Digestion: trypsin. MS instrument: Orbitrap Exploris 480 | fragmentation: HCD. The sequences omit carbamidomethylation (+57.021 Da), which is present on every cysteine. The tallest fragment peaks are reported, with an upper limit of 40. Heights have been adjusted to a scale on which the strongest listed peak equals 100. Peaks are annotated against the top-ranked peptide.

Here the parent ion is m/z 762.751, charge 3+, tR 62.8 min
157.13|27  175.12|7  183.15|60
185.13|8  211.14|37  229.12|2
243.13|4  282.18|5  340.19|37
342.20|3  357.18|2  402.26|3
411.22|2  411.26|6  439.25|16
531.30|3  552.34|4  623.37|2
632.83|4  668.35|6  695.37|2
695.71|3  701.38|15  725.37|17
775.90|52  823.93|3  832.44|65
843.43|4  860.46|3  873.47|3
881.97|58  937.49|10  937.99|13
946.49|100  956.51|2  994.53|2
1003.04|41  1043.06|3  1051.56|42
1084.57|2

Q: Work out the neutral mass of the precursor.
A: 2285.231 Da, from (m/z − 1.00728) × 3.

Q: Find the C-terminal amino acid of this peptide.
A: The residue is arginine (R).

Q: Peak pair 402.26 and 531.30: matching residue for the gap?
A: Difference 129.04, in line with glutamate (E) (residue mass 129.04).

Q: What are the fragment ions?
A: 946.49 y16++; 832.44 y14++; 183.15 int. LP-CO; 881.97 y15++; 775.90 y13++; 1051.56 y18++; 1003.04 y17++; 340.19 int. PLE; 211.14 int. LP; 157.13 a2+; 725.37 y12++; 439.25 int. PLEV; 701.38 y18+++; 937.99 y16-NH3++; 937.49 y16-H2O++; 185.13 b2+; 175.12 y1+; 668.35 y11++; 282.18 b3+; 843.43 y7-NH3+; 243.13 int. LE; 552.34 int. PLEVL; 632.83 y10++; 823.93 y14-NH3++; 342.20 int. LEV; 402.26 y3+; 860.46 y7+; 873.47 y15-NH3++; 1043.06 y18-NH3++; 531.30 y4+; 229.12 int. EV; 994.53 y17-NH3++; 623.37 b6+; 956.51 y8-NH3+; 1084.57 y9-NH3+

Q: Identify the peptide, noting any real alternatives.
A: ALPLEVLTNAYQISLEEARR (0.99)